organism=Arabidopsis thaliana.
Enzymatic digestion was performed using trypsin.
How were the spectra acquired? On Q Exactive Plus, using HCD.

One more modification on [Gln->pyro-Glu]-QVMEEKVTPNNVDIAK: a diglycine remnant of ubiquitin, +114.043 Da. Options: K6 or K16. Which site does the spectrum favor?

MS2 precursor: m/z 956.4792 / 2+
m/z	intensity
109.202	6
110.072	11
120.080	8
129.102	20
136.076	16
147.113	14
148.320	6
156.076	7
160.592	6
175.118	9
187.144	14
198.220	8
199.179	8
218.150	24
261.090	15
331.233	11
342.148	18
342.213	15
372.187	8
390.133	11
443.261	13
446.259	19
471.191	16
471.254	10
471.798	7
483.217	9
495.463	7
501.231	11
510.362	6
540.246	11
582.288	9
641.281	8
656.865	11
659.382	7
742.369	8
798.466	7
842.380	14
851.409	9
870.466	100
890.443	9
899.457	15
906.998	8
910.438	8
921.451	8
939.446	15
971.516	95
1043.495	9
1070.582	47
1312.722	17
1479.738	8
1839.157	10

K6 fits y8 at 870.466, y9 at 971.516 and y10 at 1070.582; the alternative, K16, fails to. The modified residue is K6: [Gln->pyro-Glu]-QVMEEK[GG]VTPNNVDIAK.

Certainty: 0.99
Identified fragments: y1 (147.113), y2 (218.150), y3 (331.233), y4 (446.259), y8 (870.466), y9 (971.516), y10 (1070.582), y11 (1312.722), y11²⁺ (656.865), b3 (342.148), b4 (471.191), y1-H2O (129.102), internal-ME (261.090), internal-K[GG]V (342.213), internal-EK[GG] (372.187), internal-MEE (390.133), internal-K[GG]VT (443.261), internal-EK[GG]V (471.254), internal-EEK[GG]-H2O (483.217), internal-EEK[GG] (501.231)